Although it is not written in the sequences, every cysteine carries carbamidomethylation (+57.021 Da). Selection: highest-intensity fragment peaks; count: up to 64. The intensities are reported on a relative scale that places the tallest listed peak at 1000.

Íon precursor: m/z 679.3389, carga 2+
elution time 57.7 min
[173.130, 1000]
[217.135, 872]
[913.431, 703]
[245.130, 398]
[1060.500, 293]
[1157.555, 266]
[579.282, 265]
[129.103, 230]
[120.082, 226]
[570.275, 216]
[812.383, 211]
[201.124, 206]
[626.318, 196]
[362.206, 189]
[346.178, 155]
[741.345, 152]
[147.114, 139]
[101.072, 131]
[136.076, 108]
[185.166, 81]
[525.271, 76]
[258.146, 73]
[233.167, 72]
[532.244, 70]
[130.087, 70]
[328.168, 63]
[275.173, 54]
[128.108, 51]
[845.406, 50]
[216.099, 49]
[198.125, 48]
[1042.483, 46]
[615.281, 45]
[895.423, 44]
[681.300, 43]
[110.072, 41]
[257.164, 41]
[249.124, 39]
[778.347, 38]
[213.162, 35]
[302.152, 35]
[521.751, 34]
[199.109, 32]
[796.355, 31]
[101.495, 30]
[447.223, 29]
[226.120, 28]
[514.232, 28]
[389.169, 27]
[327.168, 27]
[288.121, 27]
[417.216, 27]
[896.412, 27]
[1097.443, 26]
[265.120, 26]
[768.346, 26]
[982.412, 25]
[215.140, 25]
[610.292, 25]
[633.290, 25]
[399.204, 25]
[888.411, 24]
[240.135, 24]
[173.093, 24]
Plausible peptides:
* TVPFTADTYSQK, confident
Mods: none | Formula: C61H92N14O21 | Share of listed intensity explained: 88% | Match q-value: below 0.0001 | From protein: D-2-hydroxyglutarate dehydrogenase, mitochondrial (AIP2, A0A1D8PJK5) | Taxon: Candida albicans
Peaks accounted for: 101.072 = imm. Q, 120.082 = imm. F, 129.103 = y1-H2O, 130.087 = y1-NH3, 136.076 = imm. Y, 147.114 = y1, 173.093 = int(TA), 173.130 = a2, 201.124 = b2, 216.099 = int(SQ), 217.135 = int(PF-CO), 245.130 = int(PF), 249.124 = int(FT), 257.164 = y2-H2O, 258.146 = y2-NH3, 265.120 = int(TY), 275.173 = y2, 288.121 = int(TAD), 328.168 = int(PFT-H2O), 346.178 = int(PFT), 362.206 = y3, 389.169 = int(TADT), 417.216 = int(PFTA), 521.751 = y9-H2O^2+, 525.271 = y4, 532.244 = int(PFTAD), 570.275 = y10-H2O^2+, 579.282 = y10^2+, 626.318 = y5, 633.290 = int(PFTADT), 741.345 = y6, 812.383 = y7, 895.423 = y8-H2O, 896.412 = y8-NH3, 913.431 = y8, 1042.483 = y9-H2O, 1060.500 = y9, 1157.555 = y10

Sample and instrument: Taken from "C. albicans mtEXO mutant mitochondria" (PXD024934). This one is from Candida albicans. Sample details: material: isolated mitochondria; extract: FASP trypsin digest. Digest: trypsin. Instrument used: LTQ Orbitrap Elite. Fragmentation used: HCD.